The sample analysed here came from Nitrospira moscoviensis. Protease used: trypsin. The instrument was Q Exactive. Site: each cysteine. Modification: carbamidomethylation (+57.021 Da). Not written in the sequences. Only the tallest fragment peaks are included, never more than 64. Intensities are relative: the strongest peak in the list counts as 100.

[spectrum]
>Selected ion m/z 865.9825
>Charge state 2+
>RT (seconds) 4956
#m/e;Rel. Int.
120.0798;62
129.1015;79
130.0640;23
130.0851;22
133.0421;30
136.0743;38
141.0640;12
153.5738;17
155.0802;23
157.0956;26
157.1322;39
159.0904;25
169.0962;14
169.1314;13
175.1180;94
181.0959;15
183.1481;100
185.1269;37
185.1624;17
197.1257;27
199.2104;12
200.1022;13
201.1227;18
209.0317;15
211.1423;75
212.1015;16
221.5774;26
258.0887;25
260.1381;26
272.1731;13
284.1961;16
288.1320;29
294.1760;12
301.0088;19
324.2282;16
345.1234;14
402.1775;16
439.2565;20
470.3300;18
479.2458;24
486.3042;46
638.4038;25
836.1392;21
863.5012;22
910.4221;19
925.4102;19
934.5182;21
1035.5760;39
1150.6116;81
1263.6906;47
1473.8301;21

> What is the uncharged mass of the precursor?
First m/z − 1.00728, then × 2: 1729.950 Da.

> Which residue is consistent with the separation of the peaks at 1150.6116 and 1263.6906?
Taking the difference yields 113.0790, in agreement with leucine or isoleucine (L/I), residue mass 113.0841.

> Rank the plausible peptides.
GVTPIIDTAYTLPITR
ID confidence: 0.99
Not ruled out: -

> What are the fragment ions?
* 129.1015 = a2
* 136.0743 = Y immonium
* 157.0956 = b2
* 175.1180 = y1
* 324.2282 = int(PII)
* 439.2565 = int(PIID)
* 486.3042 = y4
* 863.5012 = y7
* 934.5182 = y8
* 1035.5760 = y9
* 1150.6116 = y10
* 1263.6906 = y11
* 1473.8301 = y13

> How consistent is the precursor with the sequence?
That is an error of -6.3 ppm, since the calculated m/z is 865.9880.

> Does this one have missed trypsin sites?
Count: 0.

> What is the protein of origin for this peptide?
Putative Surface antigen (D15) (NITMOv2_2887, A0A0K2GEB4), residues 286 to 301.

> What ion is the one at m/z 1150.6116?
m/z 1150.6116 = y10; the last 10 residues (DTAYTLPITR), charge 1+.